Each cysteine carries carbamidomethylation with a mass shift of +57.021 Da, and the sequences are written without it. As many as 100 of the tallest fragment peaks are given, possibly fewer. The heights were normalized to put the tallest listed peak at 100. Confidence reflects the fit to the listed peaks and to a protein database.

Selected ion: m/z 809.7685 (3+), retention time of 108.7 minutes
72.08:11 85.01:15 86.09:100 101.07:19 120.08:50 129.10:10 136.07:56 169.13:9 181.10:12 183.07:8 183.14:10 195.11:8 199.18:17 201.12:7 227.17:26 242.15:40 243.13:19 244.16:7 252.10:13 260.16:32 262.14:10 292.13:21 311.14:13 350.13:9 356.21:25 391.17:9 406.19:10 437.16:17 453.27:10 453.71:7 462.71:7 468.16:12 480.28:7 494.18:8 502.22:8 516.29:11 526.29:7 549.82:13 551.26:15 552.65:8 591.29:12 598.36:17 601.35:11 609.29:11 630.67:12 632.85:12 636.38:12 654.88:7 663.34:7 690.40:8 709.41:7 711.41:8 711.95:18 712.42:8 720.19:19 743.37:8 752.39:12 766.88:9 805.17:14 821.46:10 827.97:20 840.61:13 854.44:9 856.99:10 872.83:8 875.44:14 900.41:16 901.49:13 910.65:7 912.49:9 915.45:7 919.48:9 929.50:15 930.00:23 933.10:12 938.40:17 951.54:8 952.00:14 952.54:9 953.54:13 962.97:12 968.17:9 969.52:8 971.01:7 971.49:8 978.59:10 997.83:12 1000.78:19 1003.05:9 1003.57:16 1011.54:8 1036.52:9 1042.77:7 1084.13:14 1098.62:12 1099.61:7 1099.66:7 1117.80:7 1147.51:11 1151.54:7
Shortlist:
- LLEPIKEQFPIISYADFYQL: 0.75
- LLEPIKEQFPILSYADFYQL: 0.25
These differ only by I and L, which have the same mass.
Precursor neutral mass: 2426.284 Da
Peak assignments (best match):
260.16  y2+
1036.52  y17++
227.17  b2+
356.21  b3+
453.27  b4+
951.54  b8+
1098.62  b9+
549.82  b9++
654.88  b11++
711.41  b12++
929.50  b16++
1003.05  b17++
242.15  y2-H2O+
243.13  y2-NH3+
406.19  y3-NH3+
827.97  b14-NH3++
199.18  a2+
350.13  YAD internal
437.16  SYAD internal
86.09  imm L/I
120.08  imm F
136.07  imm Y
930.00  b16++ 13C
952.54  b8+ 13C

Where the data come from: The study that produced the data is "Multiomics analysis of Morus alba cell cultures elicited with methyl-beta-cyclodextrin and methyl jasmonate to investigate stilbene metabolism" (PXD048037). Organism of origin: Morus alba. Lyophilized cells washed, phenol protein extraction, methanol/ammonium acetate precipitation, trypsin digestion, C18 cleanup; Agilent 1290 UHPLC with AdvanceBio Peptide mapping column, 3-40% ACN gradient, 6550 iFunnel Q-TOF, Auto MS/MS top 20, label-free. Conditions of this sample: material: suspension culture cells; extract: total protein, phenol extraction, tryptic digest; treatment: control (unelicited); time: 72 h. Protein cleavage by trypsin. Run on 6550 iFunnel Q-TOF LC/MS, fragmented with CID.